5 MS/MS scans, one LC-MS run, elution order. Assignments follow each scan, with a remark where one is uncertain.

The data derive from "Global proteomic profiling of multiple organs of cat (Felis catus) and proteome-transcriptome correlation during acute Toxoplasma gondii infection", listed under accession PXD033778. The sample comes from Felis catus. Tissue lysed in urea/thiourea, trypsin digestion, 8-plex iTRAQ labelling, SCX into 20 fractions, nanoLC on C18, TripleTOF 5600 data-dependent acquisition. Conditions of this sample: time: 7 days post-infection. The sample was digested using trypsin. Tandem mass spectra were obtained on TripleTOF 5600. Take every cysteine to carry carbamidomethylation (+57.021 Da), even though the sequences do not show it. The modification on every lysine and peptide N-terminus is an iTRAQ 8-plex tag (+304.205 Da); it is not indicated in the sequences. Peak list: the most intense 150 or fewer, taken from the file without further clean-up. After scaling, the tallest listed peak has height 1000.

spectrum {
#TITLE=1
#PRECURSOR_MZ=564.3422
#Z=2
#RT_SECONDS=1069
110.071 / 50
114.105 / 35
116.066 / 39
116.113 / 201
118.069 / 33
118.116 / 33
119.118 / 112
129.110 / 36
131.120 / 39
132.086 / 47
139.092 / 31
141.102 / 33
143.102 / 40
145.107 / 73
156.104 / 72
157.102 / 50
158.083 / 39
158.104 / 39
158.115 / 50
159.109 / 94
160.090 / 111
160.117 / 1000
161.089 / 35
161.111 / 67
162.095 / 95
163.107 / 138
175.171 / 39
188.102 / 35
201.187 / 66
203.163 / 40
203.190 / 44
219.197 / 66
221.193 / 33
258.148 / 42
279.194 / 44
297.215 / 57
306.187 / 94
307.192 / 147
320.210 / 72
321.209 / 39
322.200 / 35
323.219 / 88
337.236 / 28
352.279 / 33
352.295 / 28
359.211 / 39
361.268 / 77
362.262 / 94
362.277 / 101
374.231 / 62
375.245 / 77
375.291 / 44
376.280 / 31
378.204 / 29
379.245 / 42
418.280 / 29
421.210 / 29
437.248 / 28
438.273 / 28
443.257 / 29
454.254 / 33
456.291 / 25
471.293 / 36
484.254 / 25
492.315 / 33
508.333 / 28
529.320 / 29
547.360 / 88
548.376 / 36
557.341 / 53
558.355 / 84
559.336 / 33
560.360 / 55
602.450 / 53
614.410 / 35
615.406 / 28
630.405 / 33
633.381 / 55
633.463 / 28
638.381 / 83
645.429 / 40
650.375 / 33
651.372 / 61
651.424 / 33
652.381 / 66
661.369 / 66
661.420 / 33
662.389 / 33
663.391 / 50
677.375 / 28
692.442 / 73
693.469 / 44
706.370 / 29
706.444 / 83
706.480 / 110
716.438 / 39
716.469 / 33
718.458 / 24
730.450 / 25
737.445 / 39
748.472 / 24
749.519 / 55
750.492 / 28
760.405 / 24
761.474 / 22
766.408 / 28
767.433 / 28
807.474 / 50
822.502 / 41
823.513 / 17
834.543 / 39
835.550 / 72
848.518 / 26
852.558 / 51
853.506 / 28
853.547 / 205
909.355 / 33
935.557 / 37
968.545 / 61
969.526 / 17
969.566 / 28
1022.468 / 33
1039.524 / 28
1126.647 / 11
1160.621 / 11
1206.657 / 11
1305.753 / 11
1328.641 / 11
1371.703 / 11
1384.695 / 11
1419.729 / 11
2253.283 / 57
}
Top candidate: unassigned

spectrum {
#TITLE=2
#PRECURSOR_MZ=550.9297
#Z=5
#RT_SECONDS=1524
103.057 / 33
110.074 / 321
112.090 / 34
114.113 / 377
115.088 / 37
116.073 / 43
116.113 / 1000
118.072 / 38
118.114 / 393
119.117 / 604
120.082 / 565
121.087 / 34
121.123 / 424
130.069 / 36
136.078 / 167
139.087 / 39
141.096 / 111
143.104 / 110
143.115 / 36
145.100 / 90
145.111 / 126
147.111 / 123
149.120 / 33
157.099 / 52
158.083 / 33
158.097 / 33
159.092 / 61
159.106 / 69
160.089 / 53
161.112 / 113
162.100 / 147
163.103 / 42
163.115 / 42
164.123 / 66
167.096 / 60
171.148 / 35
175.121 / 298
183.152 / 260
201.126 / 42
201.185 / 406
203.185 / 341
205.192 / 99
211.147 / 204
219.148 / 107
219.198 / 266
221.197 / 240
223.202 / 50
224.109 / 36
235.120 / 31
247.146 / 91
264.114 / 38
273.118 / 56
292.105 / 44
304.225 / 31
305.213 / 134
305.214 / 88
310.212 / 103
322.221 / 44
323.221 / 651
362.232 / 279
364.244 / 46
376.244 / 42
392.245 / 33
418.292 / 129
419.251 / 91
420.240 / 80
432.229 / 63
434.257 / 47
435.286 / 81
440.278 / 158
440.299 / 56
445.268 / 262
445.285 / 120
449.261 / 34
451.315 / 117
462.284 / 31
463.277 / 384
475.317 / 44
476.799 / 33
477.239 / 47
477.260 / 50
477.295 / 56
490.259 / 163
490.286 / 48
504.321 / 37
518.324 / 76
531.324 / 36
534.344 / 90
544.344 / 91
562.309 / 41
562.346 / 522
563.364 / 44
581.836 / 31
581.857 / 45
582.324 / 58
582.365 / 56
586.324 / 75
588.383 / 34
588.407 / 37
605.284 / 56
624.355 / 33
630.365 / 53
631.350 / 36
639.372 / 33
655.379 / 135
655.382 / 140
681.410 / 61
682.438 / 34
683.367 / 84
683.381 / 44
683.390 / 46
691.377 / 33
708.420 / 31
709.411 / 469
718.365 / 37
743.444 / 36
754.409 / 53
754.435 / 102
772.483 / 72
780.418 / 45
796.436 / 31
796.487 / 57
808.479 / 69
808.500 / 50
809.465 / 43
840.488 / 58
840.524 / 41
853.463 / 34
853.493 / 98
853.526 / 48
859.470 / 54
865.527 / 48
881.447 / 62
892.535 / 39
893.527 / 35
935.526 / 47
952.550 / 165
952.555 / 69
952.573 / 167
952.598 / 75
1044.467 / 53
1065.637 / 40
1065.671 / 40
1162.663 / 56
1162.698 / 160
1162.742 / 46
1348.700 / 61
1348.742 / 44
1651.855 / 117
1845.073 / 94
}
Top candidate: none found

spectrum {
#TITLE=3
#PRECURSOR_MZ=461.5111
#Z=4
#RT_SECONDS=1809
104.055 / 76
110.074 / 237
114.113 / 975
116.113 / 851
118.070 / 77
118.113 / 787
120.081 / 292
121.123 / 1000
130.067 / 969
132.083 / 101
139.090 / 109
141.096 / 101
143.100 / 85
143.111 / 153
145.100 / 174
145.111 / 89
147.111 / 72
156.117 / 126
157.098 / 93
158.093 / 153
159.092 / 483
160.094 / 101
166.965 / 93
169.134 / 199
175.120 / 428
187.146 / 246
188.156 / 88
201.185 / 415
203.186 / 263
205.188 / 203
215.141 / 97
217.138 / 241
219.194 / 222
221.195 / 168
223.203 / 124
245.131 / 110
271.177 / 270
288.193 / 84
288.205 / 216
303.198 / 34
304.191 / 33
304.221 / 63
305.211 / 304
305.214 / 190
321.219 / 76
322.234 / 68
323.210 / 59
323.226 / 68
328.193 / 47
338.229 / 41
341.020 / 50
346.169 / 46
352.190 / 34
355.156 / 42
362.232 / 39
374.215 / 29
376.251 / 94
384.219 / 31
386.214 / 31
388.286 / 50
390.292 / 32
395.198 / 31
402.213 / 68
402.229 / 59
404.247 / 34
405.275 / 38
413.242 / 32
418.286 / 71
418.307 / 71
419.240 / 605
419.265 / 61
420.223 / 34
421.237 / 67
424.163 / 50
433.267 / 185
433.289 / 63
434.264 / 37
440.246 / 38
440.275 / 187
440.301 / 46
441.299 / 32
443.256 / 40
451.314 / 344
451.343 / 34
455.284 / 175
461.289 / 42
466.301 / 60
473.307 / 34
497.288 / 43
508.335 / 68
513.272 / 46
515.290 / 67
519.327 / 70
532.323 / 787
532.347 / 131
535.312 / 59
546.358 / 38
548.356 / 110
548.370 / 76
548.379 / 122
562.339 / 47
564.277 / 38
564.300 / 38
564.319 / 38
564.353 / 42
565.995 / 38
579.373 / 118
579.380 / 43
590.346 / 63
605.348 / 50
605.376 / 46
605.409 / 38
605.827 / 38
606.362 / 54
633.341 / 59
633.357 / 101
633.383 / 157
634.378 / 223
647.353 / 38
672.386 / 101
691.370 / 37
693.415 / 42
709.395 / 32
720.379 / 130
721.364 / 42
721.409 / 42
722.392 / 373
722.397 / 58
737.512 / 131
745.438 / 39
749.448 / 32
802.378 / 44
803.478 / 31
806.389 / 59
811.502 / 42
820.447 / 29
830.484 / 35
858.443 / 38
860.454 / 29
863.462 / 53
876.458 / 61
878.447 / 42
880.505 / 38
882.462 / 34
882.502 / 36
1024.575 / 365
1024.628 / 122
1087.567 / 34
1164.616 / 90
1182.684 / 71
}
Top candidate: KGDDWTLMLR, very strong, 98%
Modified residues: only the fixed ones; Error: -7.1 ppm; Explained intensity: 40%; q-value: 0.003; Protein's organism: Felis catus; Residues the ladder does not order: G2-D3
Assignments:
imm. M 104.055
tag reporter 114.113
tag reporter 116.113
tag reporter 118.113
tag reporter 121.123
y1-NH3 158.093
imm. W 159.092
imm. W M+1 160.094
y1 175.120
y2-NH3 271.177
y2 288.205
cleaved tag 305.214
y3-NH3 402.213
y3 419.240
b3++ 455.284
y4 532.323
b5++ 605.827
y5 633.383
b6-H2O++ 647.353
b1 737.512
b4 1024.575

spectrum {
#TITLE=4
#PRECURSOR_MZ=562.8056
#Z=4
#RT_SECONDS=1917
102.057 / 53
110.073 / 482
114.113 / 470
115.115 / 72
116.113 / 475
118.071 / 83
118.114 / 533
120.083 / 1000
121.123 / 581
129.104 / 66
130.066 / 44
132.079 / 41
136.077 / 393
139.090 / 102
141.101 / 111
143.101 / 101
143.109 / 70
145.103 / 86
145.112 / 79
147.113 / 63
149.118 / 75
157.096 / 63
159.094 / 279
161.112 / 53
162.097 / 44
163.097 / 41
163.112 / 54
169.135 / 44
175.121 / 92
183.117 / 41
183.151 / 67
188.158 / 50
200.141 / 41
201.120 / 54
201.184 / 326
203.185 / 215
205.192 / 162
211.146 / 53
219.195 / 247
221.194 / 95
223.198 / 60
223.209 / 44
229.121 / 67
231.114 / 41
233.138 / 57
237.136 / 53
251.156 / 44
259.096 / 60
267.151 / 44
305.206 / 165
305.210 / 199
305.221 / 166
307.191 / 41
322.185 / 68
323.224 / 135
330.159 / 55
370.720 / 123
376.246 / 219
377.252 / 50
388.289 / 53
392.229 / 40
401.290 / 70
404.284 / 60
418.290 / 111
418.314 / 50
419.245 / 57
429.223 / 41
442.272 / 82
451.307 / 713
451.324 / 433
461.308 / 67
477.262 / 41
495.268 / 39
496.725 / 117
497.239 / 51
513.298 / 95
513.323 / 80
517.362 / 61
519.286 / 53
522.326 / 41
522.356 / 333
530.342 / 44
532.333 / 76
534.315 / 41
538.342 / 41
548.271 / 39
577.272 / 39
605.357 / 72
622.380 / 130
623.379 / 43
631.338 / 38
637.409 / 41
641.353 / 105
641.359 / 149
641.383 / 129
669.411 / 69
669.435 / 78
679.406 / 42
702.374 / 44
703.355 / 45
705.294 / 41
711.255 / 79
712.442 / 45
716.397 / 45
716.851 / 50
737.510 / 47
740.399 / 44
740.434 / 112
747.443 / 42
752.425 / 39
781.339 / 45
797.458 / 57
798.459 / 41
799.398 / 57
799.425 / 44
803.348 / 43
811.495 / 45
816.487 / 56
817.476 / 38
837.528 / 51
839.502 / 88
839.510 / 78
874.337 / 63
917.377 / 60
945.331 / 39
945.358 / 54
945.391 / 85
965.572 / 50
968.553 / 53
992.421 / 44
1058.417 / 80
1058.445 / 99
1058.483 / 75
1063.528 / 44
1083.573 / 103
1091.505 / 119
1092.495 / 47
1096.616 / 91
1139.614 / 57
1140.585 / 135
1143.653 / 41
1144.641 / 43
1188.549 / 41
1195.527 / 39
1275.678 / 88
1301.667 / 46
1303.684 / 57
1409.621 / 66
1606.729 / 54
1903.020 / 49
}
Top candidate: no reliable match

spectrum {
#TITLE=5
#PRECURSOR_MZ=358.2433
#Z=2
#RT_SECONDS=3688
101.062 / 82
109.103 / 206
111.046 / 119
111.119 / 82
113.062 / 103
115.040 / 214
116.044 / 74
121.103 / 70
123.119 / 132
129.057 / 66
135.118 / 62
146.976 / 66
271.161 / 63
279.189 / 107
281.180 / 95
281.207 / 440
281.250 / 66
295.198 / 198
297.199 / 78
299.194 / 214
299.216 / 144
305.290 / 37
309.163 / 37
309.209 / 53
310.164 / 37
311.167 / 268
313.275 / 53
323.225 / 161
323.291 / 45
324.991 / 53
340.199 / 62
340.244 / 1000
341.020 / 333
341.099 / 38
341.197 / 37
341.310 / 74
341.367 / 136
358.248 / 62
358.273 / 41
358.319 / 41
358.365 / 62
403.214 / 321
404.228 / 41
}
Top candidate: unidentified